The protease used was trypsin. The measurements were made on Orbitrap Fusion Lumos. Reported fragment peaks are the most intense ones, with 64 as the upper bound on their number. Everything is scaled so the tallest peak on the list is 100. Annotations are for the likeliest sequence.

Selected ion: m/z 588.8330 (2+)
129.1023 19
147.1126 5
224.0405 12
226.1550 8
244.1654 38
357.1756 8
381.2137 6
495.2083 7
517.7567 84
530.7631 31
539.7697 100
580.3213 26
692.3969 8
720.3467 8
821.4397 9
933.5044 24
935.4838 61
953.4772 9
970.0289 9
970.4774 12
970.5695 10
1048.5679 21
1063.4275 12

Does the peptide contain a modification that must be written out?
No, none.

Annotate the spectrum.
147.11 y1, 244.17 y2, 692.40 y6, 821.44 y7, 935.48 y8, 1048.57 y9, 381.21 b6(2+), 933.50 b8, 129.10 y1-18, 226.16 y2-18, 580.32 prec-17(2+), 357.18 internal INE

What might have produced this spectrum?
KINEIYTAPK [firm, 99%]